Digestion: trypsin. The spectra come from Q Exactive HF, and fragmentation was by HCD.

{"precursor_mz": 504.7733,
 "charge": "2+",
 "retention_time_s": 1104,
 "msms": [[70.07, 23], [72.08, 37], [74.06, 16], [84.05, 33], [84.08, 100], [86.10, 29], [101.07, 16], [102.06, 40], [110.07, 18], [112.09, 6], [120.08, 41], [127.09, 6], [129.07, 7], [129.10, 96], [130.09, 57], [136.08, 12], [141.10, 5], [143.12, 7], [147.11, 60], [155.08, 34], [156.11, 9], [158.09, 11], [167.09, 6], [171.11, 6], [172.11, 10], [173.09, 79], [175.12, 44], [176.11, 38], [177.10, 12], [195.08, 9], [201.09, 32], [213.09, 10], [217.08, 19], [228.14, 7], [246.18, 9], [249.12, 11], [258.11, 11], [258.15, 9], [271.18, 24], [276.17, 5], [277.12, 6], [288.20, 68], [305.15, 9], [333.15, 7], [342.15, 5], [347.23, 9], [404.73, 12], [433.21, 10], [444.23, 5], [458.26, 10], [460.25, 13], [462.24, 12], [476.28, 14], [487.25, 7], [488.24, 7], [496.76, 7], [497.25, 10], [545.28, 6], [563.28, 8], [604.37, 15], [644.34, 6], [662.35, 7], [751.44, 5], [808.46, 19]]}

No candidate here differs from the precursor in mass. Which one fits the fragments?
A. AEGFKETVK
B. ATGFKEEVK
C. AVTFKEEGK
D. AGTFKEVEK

A

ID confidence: near certain
Fragment ions: immonium V (72.08), immonium T (74.06), immonium E-H2O (84.05), immonium K-NH3 (84.08), immonium E (102.06), immonium F (120.08), y1-H2O (129.10), y1-NH3 (130.09), y1 (147.11), a2 (173.09), b2 (201.09), y2 (246.18), b3 (258.11), y3 (347.23), y7^2 (404.73), y4-H2O (458.26), y8-H2O^2 (460.25), EGFK internal (462.24), y4 (476.28), y5 (604.37), y6 (751.44), y7 (808.46)